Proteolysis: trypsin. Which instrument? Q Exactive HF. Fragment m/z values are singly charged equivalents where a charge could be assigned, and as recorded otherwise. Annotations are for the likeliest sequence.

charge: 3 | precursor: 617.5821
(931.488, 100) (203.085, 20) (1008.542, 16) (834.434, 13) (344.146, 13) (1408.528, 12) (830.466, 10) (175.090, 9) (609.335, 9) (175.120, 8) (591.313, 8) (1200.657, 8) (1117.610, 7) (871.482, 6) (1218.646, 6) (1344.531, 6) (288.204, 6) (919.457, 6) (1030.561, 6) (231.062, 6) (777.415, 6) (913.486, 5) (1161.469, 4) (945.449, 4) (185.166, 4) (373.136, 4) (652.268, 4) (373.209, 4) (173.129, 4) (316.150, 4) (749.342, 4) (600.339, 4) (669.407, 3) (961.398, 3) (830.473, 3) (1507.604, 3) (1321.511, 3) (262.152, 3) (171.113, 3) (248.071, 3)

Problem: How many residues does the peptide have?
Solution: 17 amino acid residues.

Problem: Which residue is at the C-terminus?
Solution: Arginine (R).

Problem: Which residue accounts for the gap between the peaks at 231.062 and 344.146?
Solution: Delta = 113.084; match: leucine or isoleucine (L/I) (residue mass 113.084).

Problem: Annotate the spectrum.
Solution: [(175.120, "y1"), (231.062, "b2"), (316.150, "a3"), (344.146, "b3"), (652.268, "y6"), (961.398, "y9"), (1161.469, "y11"), (1321.511, "y12"), (1344.531, "y13-CH4SO"), (1408.528, "y13"), (1507.604, "y14")]

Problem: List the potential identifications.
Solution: DDLVSC(cam)AEGN(deam)HADSGM(ox)R, probability 90%

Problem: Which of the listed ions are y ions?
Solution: y1, y6, y9, y11, y12, y13 and y14.

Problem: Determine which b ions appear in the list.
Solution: b2 and b3.

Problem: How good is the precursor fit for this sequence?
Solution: The error is +2.0 ppm relative to the theoretical m/z of 617.5808.